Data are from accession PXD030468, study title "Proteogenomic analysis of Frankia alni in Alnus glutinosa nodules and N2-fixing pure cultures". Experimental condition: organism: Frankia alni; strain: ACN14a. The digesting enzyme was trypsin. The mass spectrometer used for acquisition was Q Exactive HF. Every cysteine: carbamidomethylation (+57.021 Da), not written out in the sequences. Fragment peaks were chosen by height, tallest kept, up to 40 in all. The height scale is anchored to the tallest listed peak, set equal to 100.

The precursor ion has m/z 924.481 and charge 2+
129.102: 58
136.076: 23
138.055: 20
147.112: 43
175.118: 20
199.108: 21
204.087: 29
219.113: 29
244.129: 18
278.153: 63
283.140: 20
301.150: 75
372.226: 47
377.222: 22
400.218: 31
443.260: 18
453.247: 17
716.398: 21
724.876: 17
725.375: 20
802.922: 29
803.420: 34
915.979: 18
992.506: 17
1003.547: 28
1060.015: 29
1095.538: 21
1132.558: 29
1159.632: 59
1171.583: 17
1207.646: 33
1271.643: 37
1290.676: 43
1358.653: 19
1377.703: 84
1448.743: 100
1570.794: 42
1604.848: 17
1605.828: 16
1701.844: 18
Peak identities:
m/z 147.112: y1+ +K
m/z 278.153: y2+ +M
m/z 377.222: y3+ +V
m/z 716.398: y6+ +PEL
m/z 1003.547: y8+ +MR
m/z 1159.632: y10+ +GV
m/z 1290.676: y11+ +M
m/z 1377.703: y12+ +S
m/z 1448.743: y13+ +A
m/z 724.876: y13++
m/z 802.922: y15++ +GV
m/z 244.129: b3+ +SGV
m/z 301.150: b4+ +G
m/z 400.218: b5+ +V
m/z 1132.558: b12+
m/z 1358.653: b14+ +PE
m/z 1570.794: b16+ +LV
m/z 1701.844: b17+ +M
m/z 129.102: y1-H2O+
m/z 283.140: b4-H2O+
m/z 453.247: b6-H2O+
m/z 372.226: a5+
m/z 725.375: y13++ 13C
m/z 803.420: y15++ 13C
Candidate: SGVGVASMGVMRPELVMK [0.99]
Chemical formula: C78H138N22O23S3; Monoisotopic mass: 1846.9467 Da; Backbone bonds with an ion: 12 of 17; Neutral mass: 1846.947 Da; Order not shown by the fragments: S1-V3, G9-V10, M11-R12, P13-E14